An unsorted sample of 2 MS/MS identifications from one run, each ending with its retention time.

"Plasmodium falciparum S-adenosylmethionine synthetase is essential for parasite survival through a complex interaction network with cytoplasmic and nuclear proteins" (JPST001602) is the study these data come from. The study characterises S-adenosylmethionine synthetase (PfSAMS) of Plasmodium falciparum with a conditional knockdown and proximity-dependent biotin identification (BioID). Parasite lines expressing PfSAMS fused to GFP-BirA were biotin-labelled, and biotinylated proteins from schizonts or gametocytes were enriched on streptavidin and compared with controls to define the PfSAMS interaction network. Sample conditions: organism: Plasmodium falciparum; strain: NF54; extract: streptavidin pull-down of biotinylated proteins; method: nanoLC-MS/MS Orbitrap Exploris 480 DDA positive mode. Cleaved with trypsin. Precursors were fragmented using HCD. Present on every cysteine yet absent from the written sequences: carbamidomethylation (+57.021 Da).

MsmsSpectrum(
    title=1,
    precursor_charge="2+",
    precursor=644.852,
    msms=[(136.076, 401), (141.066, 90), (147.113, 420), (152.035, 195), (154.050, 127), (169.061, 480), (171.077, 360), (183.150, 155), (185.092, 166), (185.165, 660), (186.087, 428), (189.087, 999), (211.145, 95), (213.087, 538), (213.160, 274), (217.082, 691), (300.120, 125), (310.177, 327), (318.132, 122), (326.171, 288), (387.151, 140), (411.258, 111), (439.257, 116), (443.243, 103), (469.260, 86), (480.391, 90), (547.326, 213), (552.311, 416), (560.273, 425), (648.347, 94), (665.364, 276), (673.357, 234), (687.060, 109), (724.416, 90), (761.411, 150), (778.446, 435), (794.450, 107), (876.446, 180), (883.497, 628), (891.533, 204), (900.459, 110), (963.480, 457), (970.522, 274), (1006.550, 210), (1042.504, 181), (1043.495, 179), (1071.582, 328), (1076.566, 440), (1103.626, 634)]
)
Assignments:
147.11 → y1
310.18 → y2
665.36 → y5
778.45 → y6
891.53 → y7
1006.55 → y8
1103.63 → y9
552.31 → y9++
186.09 → b2
761.41 → y6-NH3
169.06 → b2-NH3
326.17 → internal PDI
439.26 → internal PDII
136.08 → immonium Y
Matches:
1. GQPDIIQQVYK (0.99)
RT: 27.4 min

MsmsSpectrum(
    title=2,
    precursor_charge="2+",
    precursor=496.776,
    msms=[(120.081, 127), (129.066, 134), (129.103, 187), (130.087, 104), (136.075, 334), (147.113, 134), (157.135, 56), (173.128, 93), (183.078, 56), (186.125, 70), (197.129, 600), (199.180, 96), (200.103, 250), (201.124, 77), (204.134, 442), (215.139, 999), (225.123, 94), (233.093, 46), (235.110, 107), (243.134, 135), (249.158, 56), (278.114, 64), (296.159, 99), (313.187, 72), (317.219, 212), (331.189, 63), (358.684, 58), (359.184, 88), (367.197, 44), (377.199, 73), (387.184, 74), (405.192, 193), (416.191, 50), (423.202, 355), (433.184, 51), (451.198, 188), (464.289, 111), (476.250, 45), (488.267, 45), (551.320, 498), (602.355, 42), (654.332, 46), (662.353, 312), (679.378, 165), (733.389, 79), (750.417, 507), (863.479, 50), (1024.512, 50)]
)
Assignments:
147.11 → y1
204.13 → y2
317.22 → y3
464.29 → y4
551.32 → y5
679.38 → y6
750.42 → y7
243.13 → b2
129.10 → y1-H2O
130.09 → y1-NH3
186.13 → y2-H2O
662.35 → y6-NH3
331.19 → y6-H2O++
733.39 → y7-NH3
367.20 → y7-NH3++
225.12 → b2-H2O
296.16 → b3-H2O
215.14 → a2
488.27 → precursor-NH3++
200.10 → internal AQ
235.11 → internal SF
313.19 → internal IAQ
476.25 → internal QSFL
120.08 → immonium F
Matches:
1. EIAQSFLGK (0.99)
RT: 26.0 min